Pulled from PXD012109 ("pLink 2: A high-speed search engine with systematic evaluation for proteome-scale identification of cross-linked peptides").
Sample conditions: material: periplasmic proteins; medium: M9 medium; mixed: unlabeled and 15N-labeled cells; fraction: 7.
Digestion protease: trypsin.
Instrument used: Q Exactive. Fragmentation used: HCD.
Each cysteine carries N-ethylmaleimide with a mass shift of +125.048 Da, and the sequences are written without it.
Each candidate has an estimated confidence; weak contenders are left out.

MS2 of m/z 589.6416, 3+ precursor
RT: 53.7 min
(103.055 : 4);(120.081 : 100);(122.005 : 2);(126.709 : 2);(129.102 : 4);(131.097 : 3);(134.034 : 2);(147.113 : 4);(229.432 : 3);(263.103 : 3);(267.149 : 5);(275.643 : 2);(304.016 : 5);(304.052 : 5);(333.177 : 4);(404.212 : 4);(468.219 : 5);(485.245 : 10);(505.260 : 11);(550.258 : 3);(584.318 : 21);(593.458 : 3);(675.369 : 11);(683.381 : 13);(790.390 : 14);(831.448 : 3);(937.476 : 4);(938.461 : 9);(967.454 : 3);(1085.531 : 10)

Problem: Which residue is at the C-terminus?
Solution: K = lysine.

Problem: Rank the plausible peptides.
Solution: KGNANVVFFDGITAGEK
Confidence in the match: very high, 99%

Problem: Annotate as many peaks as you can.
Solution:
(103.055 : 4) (?);(120.081 : 100) (immonium F);(122.005 : 2) (?);(126.709 : 2) (?);(129.102 : 4) (y1-H2O);(131.097 : 3) (?);(134.034 : 2) (?);(147.113 : 4) (y1);(229.432 : 3) (?);(263.103 : 3) (FD internal);(267.149 : 5) (?);(275.643 : 2) (?);(304.016 : 5) (?);(304.052 : 5) (?);(333.177 : 4) (y3);(404.212 : 4) (y4);(468.219 : 5) (b5-NH3);(485.245 : 10) (b5);(505.260 : 11) (y5);(550.258 : 3) (?);(584.318 : 21) (b6);(593.458 : 3) (?);(675.369 : 11) (y7);(683.381 : 13) (b7);(790.390 : 14) (y8);(831.448 : 3) (?);(937.476 : 4) (y9);(938.461 : 9) (?);(967.454 : 3) (?);(1085.531 : 10) (?)

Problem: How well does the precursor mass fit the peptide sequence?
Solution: The mass error is +1.7 ppm, as the calculated m/z is 589.6406.

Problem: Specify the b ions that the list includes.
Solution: b5, b6 and b7.

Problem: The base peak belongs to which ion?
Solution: m/z 120.081 represents immonium F, namely the immonium ion of phenylalanine.

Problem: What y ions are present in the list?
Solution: y1, y3, y4, y5, y7, y8 and y9.